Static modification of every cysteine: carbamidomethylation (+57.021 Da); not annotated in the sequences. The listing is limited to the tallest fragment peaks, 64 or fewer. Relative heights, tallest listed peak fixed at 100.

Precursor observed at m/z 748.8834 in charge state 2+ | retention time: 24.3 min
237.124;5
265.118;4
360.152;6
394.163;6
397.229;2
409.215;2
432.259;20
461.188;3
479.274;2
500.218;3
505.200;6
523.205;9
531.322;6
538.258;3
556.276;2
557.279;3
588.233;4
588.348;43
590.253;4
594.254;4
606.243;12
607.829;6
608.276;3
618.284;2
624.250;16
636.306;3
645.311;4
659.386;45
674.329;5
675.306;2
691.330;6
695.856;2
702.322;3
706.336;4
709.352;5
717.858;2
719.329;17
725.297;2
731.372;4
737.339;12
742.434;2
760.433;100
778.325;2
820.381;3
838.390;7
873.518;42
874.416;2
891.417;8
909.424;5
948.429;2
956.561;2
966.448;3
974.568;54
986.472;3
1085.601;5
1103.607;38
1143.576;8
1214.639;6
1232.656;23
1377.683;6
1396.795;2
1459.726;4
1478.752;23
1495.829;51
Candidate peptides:
1. TYEETLTAGVGTVR (0.99)
Chemical formula: C64H105N17O24
Monoisotopic mass: 1495.7518 Da
Explained intensity: 73%
Backbone bonds with an ion: 9 of 13
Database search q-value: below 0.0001
Peaks accounted for: 237.124: a2; 265.118: b2; 394.163: b3; 432.259: y4; 479.274: y10-17^2+; 505.200: b4-18; 523.205: b4; 531.322: y5; 588.348: y6; 606.243: b5-18; 607.829: y12-18^2+; 624.250: b5; 659.386: y7; 719.329: b6-18; 737.339: b6; 760.433: y8; 820.381: b7-18; 838.390: b7; 873.518: y9; 891.417: b8-18; 909.424: b8; 948.429: b9-18; 956.561: y10-18; 966.448: b9; 974.568: y10; 1085.601: y11-18; 1103.607: y11; 1214.639: y12-18; 1232.656: y12

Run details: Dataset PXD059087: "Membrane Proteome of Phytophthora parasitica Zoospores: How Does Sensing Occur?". This one is from Phytophthora nicotianae. Experimental condition: material: zoospore flagella membrane fraction; time: zoospore stage; medium: V8 liquid medium, then 2% water agar for 7 days, zoospores released in water; extract: membrane-enriched (Mem-PER), SDS-PAGE gel band in-gel tryptic digest. Digestion: trypsin. The measurements were made on timsTOF Pro.